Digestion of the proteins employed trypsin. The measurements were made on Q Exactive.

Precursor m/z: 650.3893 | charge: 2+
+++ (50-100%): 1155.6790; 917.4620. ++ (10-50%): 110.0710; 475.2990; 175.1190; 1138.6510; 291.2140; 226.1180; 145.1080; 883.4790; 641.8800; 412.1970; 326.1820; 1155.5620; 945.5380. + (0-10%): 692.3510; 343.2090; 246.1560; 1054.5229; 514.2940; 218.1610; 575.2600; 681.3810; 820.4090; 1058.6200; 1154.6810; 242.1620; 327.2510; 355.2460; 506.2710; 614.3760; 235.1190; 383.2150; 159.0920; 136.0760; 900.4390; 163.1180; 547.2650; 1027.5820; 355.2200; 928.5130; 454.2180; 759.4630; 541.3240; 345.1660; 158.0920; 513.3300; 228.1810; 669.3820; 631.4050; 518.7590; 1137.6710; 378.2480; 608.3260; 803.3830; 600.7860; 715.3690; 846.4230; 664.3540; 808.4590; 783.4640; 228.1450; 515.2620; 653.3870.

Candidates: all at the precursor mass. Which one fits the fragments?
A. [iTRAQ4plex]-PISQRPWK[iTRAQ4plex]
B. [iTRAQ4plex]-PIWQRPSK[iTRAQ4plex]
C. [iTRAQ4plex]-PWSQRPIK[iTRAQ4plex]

Answer: B, [iTRAQ4plex]-PIWQRPSK[iTRAQ4plex]. Totals of matched b and y ions: 5 for A, 11 for B and 3 for C.

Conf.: confident
Fragment ions:
  291.2140 y1
  378.2480 y2
  475.2990 y3
  631.4050 y4
  759.4630 y5
  945.5380 y6
  1058.6200 y7
  242.1620 b1
  355.2460 b2
  541.3240 b3
  669.3820 b4
  614.3760 y4-NH3
  928.5130 y6-NH3
  808.4590 b5-NH3
  327.2510 a2
  513.3300 a3
  641.8800 precursor-NH3(2+)
  159.0920 imm. W
  145.1080 whole tag